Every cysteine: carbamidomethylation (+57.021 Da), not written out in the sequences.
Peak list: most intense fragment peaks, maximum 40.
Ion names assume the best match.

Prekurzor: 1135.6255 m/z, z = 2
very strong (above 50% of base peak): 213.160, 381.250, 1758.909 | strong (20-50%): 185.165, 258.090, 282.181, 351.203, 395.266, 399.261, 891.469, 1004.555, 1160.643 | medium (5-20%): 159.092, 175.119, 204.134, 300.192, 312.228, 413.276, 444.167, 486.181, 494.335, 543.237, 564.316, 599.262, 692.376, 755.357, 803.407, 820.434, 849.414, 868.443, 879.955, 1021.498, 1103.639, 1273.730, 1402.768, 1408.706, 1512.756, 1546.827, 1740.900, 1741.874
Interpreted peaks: y2 +GK 204.134 | y3 +F 351.203 | y5 +NV 564.316 | y6 +Q 692.376 | y7 +Q 820.434 | y8 +A 891.469 | y9 +I 1004.555 | y11 +GV 1160.643 | y12 +L 1273.730 | y13 +E 1402.768 | y15 +GS 1546.827 | y17 +PD 1758.909 | y17++ 879.955 | b2 +VI 213.160 | b3 +V 312.228 | b4 +S 399.261 | y7-NH3 803.407 | y17-H2O 1740.900 | y17-NH3 1741.874 | b4-H2O 381.250 | b5-H2O 494.335 | a2 185.165 | IVS-H2O internal 282.181 | IVS internal 300.192 | IVSL internal 413.276 | PDGSE internal 486.181
Peptide: VIVSLPDGSELGVIAQQNVFGK
Posterior probability: 99%
Runners-up: -
Monoisotopic mass: 2269.2318 Da | Share of listed intensity explained: 78% | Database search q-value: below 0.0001 | Organism: Frankia alni | Neutral mass: 2269.236 Da | Order not fixed by the main ion series: V1-I2, P6-D7, G8-S9, G12-V13, N18-V19, G21-K22

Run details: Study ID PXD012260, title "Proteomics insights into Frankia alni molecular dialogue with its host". Sample from Frankia alni ACN14a. Conditions of this sample: strain: ACN14a. The peptides come from proteins digested with trypsin. The mass spectrometer was Q Exactive.